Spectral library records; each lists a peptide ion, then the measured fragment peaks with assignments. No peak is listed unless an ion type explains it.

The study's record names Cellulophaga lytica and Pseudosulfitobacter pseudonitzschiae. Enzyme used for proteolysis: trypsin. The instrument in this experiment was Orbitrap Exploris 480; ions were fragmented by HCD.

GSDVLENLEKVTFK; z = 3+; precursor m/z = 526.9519
102.055   5% Imm-E
117.066   30% a2+
120.081   41% Imm-F
127.050   18% b2-H2O+
129.102   18% y1-H2O+
130.086   9% y1-NH3+
145.061   27% b2+
147.113   17% y1+
173.128   25% internal VT-CO
175.072   4% internal SD-CO
185.056   8% internal SD-H2O
185.165   10% internal VL-CO
187.108   32% internal DV-CO
201.123   4% internal VT
203.066   7% internal SD
213.161   5% internal VL
215.103   18% internal DV
215.139   16% internal LE-CO
226.083   3% internal EN-H2O
242.077   37% b3-H2O+
243.134   13% internal LE
244.092   5% internal EN
260.088   29% b3+
294.181   14% y2+
328.188   6% internal DVL
331.162   13% a4+
357.176   12% internal LEN
359.157   5% b4+
395.230   20% y3+
432.764   3% y7++
476.282   4% y4-H2O+
481.274   3% y8-NH3++
489.784   22% y8++
494.298   13% y4+
520.950   11% precursor-H2O+++
545.301   24% y9-H2O++
554.307   38% y9++
601.849   3% y10-H2O++
602.340   5% y10-NH3++
610.848   100% y10++
622.392   17% y5+
660.383   35% y11++
708.893   4% y12-H2O++
717.895   28% y12++
751.435   28% y6+
864.520   13% y7+
960.555   3% y8-H2O+
978.562   37% y8+
1090.588   6% y9-NH3+
1107.605   27% y9+
1220.687   9% y10+
Estimated probability: 99%